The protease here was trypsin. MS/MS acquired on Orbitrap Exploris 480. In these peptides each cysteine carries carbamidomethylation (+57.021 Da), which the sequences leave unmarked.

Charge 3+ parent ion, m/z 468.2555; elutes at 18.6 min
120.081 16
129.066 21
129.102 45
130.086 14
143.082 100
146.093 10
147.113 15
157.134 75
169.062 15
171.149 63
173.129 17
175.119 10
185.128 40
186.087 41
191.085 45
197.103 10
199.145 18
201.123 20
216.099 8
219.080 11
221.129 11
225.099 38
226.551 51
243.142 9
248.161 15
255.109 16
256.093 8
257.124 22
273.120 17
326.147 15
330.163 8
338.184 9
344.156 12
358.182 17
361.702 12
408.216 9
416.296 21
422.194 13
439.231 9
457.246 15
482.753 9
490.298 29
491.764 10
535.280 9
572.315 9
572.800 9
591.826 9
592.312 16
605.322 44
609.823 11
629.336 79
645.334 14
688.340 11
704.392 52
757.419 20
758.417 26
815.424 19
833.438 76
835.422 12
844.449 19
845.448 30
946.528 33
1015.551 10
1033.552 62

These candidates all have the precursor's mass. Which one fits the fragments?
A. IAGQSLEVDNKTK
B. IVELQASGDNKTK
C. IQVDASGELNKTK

Candidate A, IAGQSLEVDNKTK. Tally of matched b and y ions: 12 for A, 5 for B and 4 for C.

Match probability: 0.99
Peak labels: 129.10: y1-H2O, 130.09: y1-NH3, 147.11: y1, 157.13: a2, 185.13: b2, 248.16: y2, 255.11: int. GQS-H2O, 257.12: int. AGQ, 273.12: int. GQS, 330.16: int. SLE, 344.16: int. AGQS, 408.22: y7-H2O++, 439.23: b5-H2O, 457.25: b5, 490.30: y4, 572.32: y10-H2O++, 572.80: y10-NH3++, 605.32: y5, 609.82: y11++, 645.33: y12++, 704.39: y6, 815.42: y7-H2O, 833.44: y7, 946.53: y8, 1015.55: y9-H2O, 1033.55: y9